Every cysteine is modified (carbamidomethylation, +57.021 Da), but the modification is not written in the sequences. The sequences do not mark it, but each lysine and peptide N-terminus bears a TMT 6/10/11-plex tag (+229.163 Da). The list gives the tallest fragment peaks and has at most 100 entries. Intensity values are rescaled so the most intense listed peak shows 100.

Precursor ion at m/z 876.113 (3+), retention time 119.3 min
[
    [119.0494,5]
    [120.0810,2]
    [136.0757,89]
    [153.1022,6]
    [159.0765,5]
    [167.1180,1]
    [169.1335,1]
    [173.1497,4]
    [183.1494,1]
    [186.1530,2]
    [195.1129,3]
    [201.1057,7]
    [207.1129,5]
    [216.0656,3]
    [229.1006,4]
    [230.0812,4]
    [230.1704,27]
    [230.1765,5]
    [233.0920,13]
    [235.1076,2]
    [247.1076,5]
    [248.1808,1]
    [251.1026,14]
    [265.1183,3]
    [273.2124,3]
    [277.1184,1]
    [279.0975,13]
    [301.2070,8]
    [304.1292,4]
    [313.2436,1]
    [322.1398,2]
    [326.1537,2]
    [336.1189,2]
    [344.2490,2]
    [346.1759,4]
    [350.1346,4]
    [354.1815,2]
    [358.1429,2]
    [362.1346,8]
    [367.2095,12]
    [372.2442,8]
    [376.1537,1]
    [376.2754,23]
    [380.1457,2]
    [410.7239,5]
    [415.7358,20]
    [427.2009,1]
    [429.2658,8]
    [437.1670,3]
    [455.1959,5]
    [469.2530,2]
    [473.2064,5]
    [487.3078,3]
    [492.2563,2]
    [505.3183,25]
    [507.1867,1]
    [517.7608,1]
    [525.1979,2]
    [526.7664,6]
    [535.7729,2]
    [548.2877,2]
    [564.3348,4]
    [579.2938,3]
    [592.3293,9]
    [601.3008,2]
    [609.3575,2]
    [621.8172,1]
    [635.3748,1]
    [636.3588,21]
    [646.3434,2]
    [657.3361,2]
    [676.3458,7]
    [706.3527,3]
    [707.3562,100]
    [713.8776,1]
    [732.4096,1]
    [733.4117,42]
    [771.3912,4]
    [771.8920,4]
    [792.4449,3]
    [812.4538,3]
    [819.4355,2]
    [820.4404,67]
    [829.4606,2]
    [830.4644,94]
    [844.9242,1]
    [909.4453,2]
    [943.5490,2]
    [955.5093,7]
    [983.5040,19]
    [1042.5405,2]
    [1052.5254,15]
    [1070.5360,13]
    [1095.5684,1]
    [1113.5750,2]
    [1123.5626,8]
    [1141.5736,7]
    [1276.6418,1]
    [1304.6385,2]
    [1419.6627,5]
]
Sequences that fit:
- AAGYDLYSAYDYTIPPMEK (confidence 99%)
Formula: C116[13C]8H182N22[15N]2O36S
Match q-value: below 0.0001
Protein match: Deoxyuridine 5'-triphosphate nucleotidohydrolase, mitochondrial (DUT, P33316)
Position in protein: 133-151
Neutral mass: 2625.317 Da
Order not shown by the fragments: Y12-T13
Assignments:
136.0757	Imm-Y
159.0765	internal SA
167.1180	internal PP-CO
195.1129	internal PP
201.1057	internal PM-CO
207.1129	internal AY-CO
229.1006	internal PM
230.1704	intact tag
233.0920	internal YS-H2O
235.1076	internal AY
247.1076	internal YT-H2O
251.1026	internal YS
265.1183	internal YT
273.2124	a1
279.0975	internal YD
301.2070	b1
304.1292	internal YSA-H2O
322.1398	internal YSA
326.1537	internal PPM
336.1189	internal GYD
344.2490	a2
350.1346	internal AYD
358.1429	internal PME
362.1346	internal DYT-H2O
367.2095	y4 2+
372.2442	b2
376.2754	y1
380.1457	internal DYT
415.7358	y5 2+
429.2658	b3
437.1670	internal SAYD
455.1959	internal PPME
487.3078	y2-H2O
505.3183	y2
564.3348	a4
592.3293	b4
636.3588	y3
707.3562	b5
733.4117	y4
792.4449	a6
812.4538	y5-H2O
820.4404	b6
830.4644	y5
943.5490	y6
955.5093	a7
983.5040	b7
1042.5405	a8
1052.5254	b8-H2O
1070.5360	b8
1113.5750	a9
1123.5626	b9-H2O
1141.5736	b9
1276.6418	a10
1304.6385	b10
1419.6627	b11

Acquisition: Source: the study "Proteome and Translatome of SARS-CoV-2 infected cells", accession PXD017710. In terms of species, the sample is from Homo sapiens. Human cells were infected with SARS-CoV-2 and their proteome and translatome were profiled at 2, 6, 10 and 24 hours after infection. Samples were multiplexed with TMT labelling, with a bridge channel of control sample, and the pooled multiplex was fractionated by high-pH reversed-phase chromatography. Protein digestion was performed with trypsin. Acquisition details: instrument Q Exactive HF, fragmentation HCD.